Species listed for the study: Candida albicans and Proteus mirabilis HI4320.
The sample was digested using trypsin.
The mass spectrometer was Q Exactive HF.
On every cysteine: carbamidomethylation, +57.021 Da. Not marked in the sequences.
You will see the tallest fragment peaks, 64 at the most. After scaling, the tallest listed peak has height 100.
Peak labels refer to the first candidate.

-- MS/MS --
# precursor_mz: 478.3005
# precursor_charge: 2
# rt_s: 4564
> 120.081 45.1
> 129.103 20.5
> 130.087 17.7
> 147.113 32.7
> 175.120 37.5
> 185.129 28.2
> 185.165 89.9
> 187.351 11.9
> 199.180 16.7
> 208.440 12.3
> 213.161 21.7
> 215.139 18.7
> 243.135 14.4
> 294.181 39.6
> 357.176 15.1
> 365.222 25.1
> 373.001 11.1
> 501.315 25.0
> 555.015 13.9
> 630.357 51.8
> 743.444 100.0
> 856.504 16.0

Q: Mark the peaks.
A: 175.120 (y1); 501.315 (y4); 630.357 (y5); 743.444 (y6); 213.161 (b2); 185.165 (a2); 215.139 (LE-CO internal); 243.135 (LE internal); 357.176 (LEN internal)

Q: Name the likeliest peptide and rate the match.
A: VLLENLVR - 99%

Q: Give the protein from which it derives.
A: Aconitate hydratase (acnA, B4EW11, Proteus mirabilis), residues 44 to 51.

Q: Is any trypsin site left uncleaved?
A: None present.